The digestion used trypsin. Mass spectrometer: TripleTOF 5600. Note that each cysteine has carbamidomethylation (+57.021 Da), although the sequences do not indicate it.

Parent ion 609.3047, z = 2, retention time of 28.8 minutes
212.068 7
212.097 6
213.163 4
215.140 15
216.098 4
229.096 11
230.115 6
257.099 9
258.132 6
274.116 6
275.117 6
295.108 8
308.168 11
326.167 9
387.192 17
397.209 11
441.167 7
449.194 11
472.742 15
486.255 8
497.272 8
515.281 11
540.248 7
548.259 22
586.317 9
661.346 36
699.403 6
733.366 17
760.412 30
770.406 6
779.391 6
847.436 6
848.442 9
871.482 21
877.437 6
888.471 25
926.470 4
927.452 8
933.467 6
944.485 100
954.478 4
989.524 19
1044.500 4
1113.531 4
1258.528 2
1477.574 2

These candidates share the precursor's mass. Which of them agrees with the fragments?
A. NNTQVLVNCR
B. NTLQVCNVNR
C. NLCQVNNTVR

NNTQVLVNCR (A).

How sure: firm
Peaks accounted for: 212.068 [b2-17], 229.096 [b2], 441.167 [b4-17], 449.194 [y3], 486.255 [y8-18^2+], 540.248 [b5-17], 548.259 [y4], 661.346 [y5], 760.412 [y6], 888.471 [y7], 989.524 [y8]